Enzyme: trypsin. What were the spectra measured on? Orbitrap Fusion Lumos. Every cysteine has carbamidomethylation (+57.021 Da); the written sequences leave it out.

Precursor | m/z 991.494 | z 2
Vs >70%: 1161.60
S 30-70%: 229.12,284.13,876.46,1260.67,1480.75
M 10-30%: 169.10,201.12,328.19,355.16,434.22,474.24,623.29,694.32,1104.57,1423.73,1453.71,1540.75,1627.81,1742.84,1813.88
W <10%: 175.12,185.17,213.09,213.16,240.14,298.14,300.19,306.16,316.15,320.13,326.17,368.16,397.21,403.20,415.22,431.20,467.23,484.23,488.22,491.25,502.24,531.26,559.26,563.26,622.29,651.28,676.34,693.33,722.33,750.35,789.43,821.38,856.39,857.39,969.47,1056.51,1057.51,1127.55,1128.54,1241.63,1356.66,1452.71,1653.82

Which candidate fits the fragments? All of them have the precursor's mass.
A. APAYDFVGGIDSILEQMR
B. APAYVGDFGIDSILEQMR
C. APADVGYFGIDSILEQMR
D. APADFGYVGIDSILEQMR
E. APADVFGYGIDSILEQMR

Answer: D
b and y ions matched in the spectrum: 15 for A, 15 for B, 16 for C, 21 for D and 16 for E.

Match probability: 99%
Ion assignments: 175.12 (y1), 306.16 (y2), 434.22 (y3), 563.26 (y4), 676.34 (y5), 789.43 (y6), 876.46 (y7), 1104.57 (y9), 1161.60 (y10), 1260.67 (y11), 1423.73 (y12), 1480.75 (y13), 1627.81 (y14), 1742.84 (y15), 1813.88 (y16), 169.10 (b2), 240.14 (b3), 355.16 (b4), 502.24 (b5), 559.26 (b6), 821.38 (b8), 474.24 (a5), 531.26 (a6), 201.12 (internal SI), 229.12 (internal ID), 284.13 (internal PAD), 298.14 (internal IDS-H2O), 316.15 (internal IDS), 320.13 (internal DFG), 368.16 (internal FGY), 431.20 (internal PADF), 467.23 (internal FGYV), 488.22 (internal PADFG), 651.28 (internal PADFGY)